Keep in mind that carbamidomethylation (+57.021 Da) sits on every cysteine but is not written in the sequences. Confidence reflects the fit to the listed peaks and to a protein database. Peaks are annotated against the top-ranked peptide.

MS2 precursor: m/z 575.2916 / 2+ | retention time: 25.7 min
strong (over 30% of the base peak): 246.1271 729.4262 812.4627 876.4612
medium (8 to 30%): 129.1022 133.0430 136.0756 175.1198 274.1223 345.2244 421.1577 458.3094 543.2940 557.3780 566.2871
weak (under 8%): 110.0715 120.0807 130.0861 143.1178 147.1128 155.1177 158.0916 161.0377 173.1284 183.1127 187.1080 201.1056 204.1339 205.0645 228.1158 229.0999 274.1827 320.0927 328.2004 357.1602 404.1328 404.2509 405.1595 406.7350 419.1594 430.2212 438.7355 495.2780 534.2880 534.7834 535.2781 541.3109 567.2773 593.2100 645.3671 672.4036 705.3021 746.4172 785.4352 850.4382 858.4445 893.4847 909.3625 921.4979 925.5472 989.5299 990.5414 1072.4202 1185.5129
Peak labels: 175.1198 = y1 +R | 345.2244 = y3 +AV | 458.3094 = y4 +I | 557.3780 = y5 +V | 672.4036 = y6 +D | 729.4262 = y7 +G | 876.4612 = y8 +M(ox) | 438.7355 = y8^2+ | 495.2780 = y9^2+ +I | 274.1223 = b2 +CI | 421.1577 = b3 +M(ox) | 593.2100 = b5 +GD | 158.0916 = y1-NH3 | 328.2004 = y3-NH3 | 812.4627 = y8-CH4SO | 858.4445 = y8-H2O | 406.7350 = y8-CH4SO^2+ | 430.2212 = y8-NH3^2+ | 925.5472 = y9-CH4SO | 357.1602 = b3-CH4SO | 133.0430 = a1 | 246.1271 = a2 | 543.2940 = precursor-CH4SO^2+ | 566.2871 = precursor-H2O^2+ | 205.0645 = internal-M(ox)G | 320.0927 = internal-M(ox)GD | 419.1594 = internal-M(ox)GDV
Proposed sequence: CIM(ox)GDVIAVR
Confidence: high
Molecular formula: C47H84N14O15S2 | Calculated monoisotopic mass: 1148.5682 Da | Precursor mass error: +0.4 ppm | Backbone bonds with an ion: 8 of 9 | Neutral mass: 1148.569 Da
Another precursor seems to contribute: CPFTGNVSIR/2 at m/z 575.79, with 405.1595 = b3 | 645.3671 = y6 | 746.4172 = y7 | 893.4847 = y8 | 990.5414 = y9

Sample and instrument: The sample was prepared from Scophthalmus maximus. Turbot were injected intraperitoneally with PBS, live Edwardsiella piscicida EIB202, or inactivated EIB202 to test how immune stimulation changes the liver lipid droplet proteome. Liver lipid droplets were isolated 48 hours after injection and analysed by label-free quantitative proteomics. Experimental condition: material: liver lipid droplets; time: 48 hours post-injection; treatment: PBS injection (control). enzyme=trypsin. Which instrument and fragmentation? Q Exactive HF and HCD.